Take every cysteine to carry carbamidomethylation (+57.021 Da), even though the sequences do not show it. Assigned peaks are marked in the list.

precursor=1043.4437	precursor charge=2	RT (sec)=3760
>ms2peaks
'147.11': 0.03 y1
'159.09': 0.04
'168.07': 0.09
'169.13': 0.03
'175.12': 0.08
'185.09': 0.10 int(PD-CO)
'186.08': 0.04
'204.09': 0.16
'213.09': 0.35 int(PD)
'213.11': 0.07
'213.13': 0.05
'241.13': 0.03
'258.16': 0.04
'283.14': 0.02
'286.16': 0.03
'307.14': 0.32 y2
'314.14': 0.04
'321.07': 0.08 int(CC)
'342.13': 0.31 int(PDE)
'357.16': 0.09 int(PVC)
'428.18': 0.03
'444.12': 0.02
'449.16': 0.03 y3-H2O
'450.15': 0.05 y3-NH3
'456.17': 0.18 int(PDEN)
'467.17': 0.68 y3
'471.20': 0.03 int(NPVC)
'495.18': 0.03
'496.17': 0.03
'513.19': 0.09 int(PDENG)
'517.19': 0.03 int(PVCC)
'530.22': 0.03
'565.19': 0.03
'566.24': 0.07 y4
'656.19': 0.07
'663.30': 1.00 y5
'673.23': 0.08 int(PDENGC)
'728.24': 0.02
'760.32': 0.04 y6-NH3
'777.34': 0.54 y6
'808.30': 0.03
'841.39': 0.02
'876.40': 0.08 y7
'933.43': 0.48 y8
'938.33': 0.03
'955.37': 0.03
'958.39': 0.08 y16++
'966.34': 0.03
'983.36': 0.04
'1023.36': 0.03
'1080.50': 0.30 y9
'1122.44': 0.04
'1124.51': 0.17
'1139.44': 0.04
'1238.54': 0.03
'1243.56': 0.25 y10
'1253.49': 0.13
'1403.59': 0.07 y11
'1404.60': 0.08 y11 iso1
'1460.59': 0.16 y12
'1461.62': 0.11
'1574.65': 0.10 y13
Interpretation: AVPDENGCYFGVNPVCCK
Confidence: 99%
PTMs: only the fixed ones
Elemental formula: C88H132N24O29S3
Monoisotopic mass: 2084.8754 Da
Mass error: -1.2 ppm
Bond coverage: 14 of 17
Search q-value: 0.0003
Protein's organism: Dreissena polymorpha
Measured neutral mass: 2084.873 Da

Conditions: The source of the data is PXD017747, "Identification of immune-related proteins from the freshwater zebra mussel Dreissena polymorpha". Sample: Dreissena polymorpha. Peptides were generated by digestion with trypsin. The spectra were recorded on Q Exactive HF.